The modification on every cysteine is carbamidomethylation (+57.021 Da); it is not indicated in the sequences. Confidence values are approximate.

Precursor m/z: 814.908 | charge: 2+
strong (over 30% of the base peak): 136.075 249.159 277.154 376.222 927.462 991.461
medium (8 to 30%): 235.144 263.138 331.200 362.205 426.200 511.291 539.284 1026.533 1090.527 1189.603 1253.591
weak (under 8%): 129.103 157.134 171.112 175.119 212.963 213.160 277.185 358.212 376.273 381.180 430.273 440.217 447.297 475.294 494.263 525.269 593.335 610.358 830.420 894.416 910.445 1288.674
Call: YLVYVPGGSM[+15.9949]NGISR (confidence 90%)
Elemental formula: C72H113N19O22S
Theoretical neutral mass: 1627.8028 Da
Bond coverage: 6 of 14
Stretches of unproven order: Y1-L2, G7-S14
Annotated peaks:
imm(Y)	136.08
internal-GI	171.11
y1	175.12
internal-LV	213.16
internal-VY-CO	235.14
a2	249.16
internal-VY	263.14
b2	277.15
b3-H2O	358.21
internal-VYV	362.21
b3	376.22
a4	511.29
b4	539.28
y9	894.42
y10-CH4SO	927.46
y10	991.46
y11-CH4SO	1026.53
y11	1090.53
y12	1253.59

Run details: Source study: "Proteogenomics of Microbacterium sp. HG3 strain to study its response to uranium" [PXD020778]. Organism of origin: Microbacterium sp. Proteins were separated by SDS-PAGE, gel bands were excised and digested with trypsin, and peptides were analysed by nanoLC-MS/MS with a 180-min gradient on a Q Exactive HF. Sample details: strain: HG3. Proteins were proteolysed with trypsin. What were the spectra measured on? Q Exactive HF.